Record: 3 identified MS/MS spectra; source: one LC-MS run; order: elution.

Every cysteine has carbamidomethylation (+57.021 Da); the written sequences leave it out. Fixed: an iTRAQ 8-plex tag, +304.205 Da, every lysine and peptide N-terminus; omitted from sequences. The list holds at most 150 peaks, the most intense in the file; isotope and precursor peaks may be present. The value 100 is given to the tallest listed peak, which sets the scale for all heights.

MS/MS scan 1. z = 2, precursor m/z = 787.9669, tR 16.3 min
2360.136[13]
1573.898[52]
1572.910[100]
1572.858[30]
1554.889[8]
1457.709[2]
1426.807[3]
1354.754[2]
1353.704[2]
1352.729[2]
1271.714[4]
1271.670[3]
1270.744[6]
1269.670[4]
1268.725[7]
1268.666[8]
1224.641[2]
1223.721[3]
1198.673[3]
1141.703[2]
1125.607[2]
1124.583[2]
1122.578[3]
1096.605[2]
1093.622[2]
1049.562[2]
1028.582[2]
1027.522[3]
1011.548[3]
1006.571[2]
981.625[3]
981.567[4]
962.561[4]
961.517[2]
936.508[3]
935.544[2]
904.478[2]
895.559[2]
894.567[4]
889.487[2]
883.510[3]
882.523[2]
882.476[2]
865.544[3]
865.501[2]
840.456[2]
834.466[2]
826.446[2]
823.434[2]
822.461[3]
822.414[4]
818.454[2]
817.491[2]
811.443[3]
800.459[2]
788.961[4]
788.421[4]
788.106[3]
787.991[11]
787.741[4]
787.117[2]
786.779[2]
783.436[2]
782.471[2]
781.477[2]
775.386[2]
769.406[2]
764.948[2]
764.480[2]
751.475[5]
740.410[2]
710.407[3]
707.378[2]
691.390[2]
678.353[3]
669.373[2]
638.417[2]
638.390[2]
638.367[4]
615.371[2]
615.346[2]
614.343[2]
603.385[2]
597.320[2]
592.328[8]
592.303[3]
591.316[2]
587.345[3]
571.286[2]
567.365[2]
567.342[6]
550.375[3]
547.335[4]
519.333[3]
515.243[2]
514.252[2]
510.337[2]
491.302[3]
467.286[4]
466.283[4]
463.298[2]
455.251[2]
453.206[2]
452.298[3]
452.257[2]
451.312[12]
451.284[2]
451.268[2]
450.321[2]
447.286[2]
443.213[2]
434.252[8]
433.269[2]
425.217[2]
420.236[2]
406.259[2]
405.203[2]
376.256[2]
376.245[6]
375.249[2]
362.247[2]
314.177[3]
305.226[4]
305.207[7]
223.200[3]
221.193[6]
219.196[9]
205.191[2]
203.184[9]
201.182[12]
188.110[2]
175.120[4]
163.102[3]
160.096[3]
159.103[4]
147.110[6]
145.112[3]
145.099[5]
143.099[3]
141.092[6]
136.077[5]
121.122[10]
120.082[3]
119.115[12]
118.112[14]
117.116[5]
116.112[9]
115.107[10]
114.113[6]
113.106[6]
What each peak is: 451.312 (y1+), 764.480 (y4+), 865.544 (y5+), 433.269 (y5++), 1028.582 (y6+), 434.252 (b1+), 547.335 (b2+), 710.407 (b3+), 811.443 (b4+), 882.476 (b5+), 1011.548 (b6+), 406.259 (a1+), 519.333 (a2+), 136.077 (imm(Y)), 113.106 (reporter ion), 114.113 (reporter ion), 115.107 (reporter ion), 116.112 (reporter ion), 117.116 (reporter ion), 118.112 (reporter ion), 119.115 (reporter ion), 121.122 (reporter ion)
Call: EIYTAELK
Confidence: fairly confident
Next best: none close
Molecular formula: C58[13C]14H119N15[15N]2O21 | Share of listed intensity explained: 18% | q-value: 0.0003 | Observed mass: 1573.919 Da | Order not shown by the fragments: none

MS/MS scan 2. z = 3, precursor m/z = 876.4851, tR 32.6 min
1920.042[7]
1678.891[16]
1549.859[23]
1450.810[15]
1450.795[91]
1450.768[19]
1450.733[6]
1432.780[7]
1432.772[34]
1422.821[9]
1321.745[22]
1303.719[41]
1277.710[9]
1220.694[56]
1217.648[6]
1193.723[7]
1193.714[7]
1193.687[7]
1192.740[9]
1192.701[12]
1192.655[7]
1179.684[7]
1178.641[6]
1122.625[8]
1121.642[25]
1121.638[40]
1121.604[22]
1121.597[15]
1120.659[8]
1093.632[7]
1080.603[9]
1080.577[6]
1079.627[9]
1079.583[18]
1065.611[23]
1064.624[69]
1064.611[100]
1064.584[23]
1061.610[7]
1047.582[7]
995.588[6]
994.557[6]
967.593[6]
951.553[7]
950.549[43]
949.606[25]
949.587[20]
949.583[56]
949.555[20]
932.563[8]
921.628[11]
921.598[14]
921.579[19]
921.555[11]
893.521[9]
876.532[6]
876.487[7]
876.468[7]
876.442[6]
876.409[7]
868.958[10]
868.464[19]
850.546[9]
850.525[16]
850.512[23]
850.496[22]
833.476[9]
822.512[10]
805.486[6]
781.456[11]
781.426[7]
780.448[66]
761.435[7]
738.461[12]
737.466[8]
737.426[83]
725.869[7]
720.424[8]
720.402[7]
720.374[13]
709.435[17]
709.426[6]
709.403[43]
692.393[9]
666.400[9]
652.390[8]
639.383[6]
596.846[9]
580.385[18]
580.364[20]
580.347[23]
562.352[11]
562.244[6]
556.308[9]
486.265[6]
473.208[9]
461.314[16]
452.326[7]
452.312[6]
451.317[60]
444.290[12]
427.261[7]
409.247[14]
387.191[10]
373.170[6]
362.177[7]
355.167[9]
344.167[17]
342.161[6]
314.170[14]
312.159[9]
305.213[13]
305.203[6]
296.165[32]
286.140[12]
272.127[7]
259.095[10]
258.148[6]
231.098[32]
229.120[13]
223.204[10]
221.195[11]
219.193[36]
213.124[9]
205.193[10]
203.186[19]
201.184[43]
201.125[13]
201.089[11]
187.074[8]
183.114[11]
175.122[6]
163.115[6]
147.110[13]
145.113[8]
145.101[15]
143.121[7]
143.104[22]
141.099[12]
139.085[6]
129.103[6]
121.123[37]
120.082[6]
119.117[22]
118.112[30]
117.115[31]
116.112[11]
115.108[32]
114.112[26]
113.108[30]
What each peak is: 451.317 (y1+), 580.364 (y2+), 709.403 (y3+), 780.448 (y4+), 893.521 (y5+), 950.549 (y6+), 1079.583 (y7+), 1178.641 (y8+), 1678.891 (y13+), 461.314 (b1+), 737.426 (b3+), 850.512 (b4+), 949.583 (b5+), 1120.659 (b7+), 562.352 (y2-H2O+), 720.402 (b3-NH3+), 833.476 (b4-NH3+), 932.563 (b5-NH3+), 1303.719 (b9-NH3+), 1432.772 (b10-NH3+), 580.385 (a2+), 709.435 (a3+), 822.512 (a4+), 921.579 (a5+), 876.487 (parent+++), 286.140 (int VEG), 314.170 (int IAE), 387.191 (int GVTE), 305.213 (tag ion), 113.108 (reporter ion), 114.112 (reporter ion), 115.108 (reporter ion), 116.112 (reporter ion), 117.115 (reporter ion), 118.112 (reporter ion), 119.117 (reporter ion), 781.456 (y4+ isotope), 951.553 (y6+ isotope), 1080.577 (y7+ isotope)
Call: RFEIVNGVTEVEGIAEEK
Confidence: confident
Next best: none close
Molecular formula: C102[13C]14H191N29[15N]2O37 | Share of listed intensity explained: 36% | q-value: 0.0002 | Observed mass: 2626.433 Da | Order not shown by the fragments: F2-E3, N6-G7, V8-E10

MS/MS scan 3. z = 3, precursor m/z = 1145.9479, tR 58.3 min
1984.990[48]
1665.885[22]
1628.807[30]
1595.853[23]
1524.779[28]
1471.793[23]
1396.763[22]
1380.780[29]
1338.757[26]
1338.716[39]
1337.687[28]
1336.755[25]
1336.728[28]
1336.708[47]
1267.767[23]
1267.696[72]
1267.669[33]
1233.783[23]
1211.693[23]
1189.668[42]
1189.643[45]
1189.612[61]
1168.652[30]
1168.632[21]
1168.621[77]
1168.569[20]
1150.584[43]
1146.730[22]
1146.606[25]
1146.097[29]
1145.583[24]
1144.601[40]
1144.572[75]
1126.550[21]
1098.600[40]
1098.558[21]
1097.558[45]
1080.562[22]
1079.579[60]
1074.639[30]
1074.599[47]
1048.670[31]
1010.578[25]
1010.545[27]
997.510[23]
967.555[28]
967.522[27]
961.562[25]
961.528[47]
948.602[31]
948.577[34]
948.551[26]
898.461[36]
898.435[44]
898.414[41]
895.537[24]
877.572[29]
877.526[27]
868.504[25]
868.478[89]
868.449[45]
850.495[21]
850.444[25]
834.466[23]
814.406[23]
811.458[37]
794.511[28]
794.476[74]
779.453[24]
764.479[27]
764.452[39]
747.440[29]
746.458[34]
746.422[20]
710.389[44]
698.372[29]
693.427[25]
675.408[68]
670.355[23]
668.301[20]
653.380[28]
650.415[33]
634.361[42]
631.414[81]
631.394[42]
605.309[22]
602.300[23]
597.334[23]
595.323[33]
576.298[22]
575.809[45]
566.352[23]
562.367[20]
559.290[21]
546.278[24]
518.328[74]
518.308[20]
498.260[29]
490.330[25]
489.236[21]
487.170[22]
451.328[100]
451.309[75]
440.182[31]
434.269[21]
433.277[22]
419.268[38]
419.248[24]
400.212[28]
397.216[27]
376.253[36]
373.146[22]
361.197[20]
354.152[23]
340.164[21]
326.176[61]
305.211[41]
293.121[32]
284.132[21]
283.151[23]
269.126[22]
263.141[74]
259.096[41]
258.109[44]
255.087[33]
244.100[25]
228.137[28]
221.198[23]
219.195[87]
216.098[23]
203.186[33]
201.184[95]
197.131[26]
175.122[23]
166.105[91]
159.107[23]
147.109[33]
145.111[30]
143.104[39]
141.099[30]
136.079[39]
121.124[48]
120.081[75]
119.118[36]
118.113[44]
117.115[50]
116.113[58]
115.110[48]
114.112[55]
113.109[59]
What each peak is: 451.328 (y1+), 566.352 (y2+), 653.380 (y3+), 710.389 (y4+), 811.458 (y5+), 868.478 (y6+), 967.522 (y7+), 1098.600 (y8+), 419.248 (b1+), 518.328 (b2+), 631.414 (b3+), 794.476 (b4+), 895.537 (b5+), 1010.545 (b6+), 1097.558 (b7+), 1168.621 (b8+), 1267.696 (b9+), 1338.716 (b10+), 1524.779 (b12+), 1595.853 (b13+), 397.216 (y5-H2O++), 850.444 (y6-H2O+), 597.334 (y9-H2O++), 877.526 (b5-H2O+), 1079.579 (b7-H2O+), 1080.562 (b7-NH3+), 1150.584 (b8-H2O+), 490.330 (a2+), 216.098 (int GTG), 228.137 (int VAG), 258.109 (int AGE), 136.079 (imm(Y)), 305.211 (tag ion), 113.109 (reporter ion), 114.112 (reporter ion), 115.110 (reporter ion), 116.113 (reporter ion), 117.115 (reporter ion), 118.113 (reporter ion), 119.118 (reporter ion), 1098.558 (b7+ isotope)
Call: NVLYTDSAVAGEAAGISMGLLMVGTGSDK
Confidence: confident
Next best: none close
Molecular formula: C134[13C]14H247N37[15N]2O49S2 | Share of listed intensity explained: 33% | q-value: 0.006 | Observed mass: 3434.822 Da | Order not shown by the fragments: G11-E12, A14-L21
Likely co-fragmented peptide: AGLEASQIDFYEINEAFSVVALANQK, 3+, precursor 1145.95. Ions: 433.277 (b2+), 693.427 (y3+), 948.577 (y6+), 961.528 (b7+), 1189.643 (b9+), 1336.708 (b10+), 1984.990 (b15+)

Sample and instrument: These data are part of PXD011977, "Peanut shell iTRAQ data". Species: Arachis hypogaea. Proteins were digested with trypsin. Measurements were performed with TripleTOF 5600 as the instrument.